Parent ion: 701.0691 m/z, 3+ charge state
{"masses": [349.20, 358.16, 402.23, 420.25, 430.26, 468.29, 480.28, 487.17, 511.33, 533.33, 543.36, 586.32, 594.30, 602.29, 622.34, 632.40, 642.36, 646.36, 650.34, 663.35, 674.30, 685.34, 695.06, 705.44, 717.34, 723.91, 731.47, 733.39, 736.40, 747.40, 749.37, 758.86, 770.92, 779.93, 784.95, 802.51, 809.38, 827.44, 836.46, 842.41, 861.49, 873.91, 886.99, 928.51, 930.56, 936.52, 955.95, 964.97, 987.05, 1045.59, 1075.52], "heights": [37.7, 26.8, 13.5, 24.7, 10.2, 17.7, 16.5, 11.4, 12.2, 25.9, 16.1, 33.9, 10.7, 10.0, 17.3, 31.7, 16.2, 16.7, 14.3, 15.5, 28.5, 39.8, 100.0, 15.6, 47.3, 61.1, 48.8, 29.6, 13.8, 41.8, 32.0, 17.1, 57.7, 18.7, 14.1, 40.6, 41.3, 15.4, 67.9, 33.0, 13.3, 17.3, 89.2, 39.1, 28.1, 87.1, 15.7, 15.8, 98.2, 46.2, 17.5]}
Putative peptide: KTVTIQAADKDQAVVLATTK
ID confidence: 99%
PTMs: none; Chemical formula: C91H161N25O31; Share of listed intensity explained: 59%; Cleavages seen: 14 of 19; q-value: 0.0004; Protein match: Large ribosomal subunit protein eL28z (RPL28A, O82204); Protein positions: 55-74; Protein's organism: Arabidopsis thaliana; Precursor neutral mass: 2100.185 Da
Fragment assignments:
m/z 349.20: y3 +TTK
m/z 420.25: y4 +A
m/z 533.33: y5 +L
m/z 632.40: y6 +V
m/z 731.47: y7 +V
m/z 802.51: y8 +A
m/z 930.56: y9 +Q
m/z 1045.59: y10 +D
m/z 779.93: y15^2+
m/z 836.46: y16^2+ +I
m/z 886.99: y17^2+ +T
m/z 936.52: y18^2+ +V
m/z 987.05: y19^2+ +T
m/z 430.26: b4
m/z 543.36: b5 +I
m/z 928.51: b9
m/z 586.32: b11^2+ +KD
m/z 650.34: b12^2+ +Q
m/z 784.95: b15^2+ +AVV
m/z 402.23: y4-H2O
m/z 770.92: y15-H2O^2+
m/z 695.06: parent-H2O^3+

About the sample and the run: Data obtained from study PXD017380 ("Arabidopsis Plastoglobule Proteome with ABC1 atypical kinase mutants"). Sample organism: Arabidopsis thaliana. Recorded for this sample: strain: Col-0; time: 2.5 weeks growth; medium: soil, 16 hour photoperiod. Proteolysis was carried out with trypsin. Instrument: Q Exactive.